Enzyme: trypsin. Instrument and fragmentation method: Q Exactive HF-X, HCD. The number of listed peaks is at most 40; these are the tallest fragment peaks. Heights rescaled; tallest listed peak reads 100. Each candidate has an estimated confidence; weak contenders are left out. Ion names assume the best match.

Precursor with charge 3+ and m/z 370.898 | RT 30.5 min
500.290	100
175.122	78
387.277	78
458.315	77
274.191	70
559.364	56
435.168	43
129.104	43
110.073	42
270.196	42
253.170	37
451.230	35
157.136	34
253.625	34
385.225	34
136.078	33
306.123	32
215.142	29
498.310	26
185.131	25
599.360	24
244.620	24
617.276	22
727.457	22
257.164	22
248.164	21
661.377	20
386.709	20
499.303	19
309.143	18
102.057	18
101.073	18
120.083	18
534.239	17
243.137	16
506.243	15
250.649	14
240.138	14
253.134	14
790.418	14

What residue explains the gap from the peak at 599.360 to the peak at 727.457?
Subtraction gives 128.097, which matches the residue mass of lysine (K) (128.095).

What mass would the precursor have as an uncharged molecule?
Multiplying (m/z − 1.00728) by 3 gives a neutral mass of 1109.672 Da.

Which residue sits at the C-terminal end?
Arginine, written R.

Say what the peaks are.
175.122: y1 +R, 500.290: y4 +PID, 250.649: y4++, 599.360: y5 +V, 727.457: y6 +K, 499.303: y9++ +AAQ, 185.131: b2 +IA, 385.225: y3-H2O, 157.136: a2, 101.073: imm Q

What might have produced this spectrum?
IAAQKVPIDR [very high, 99%]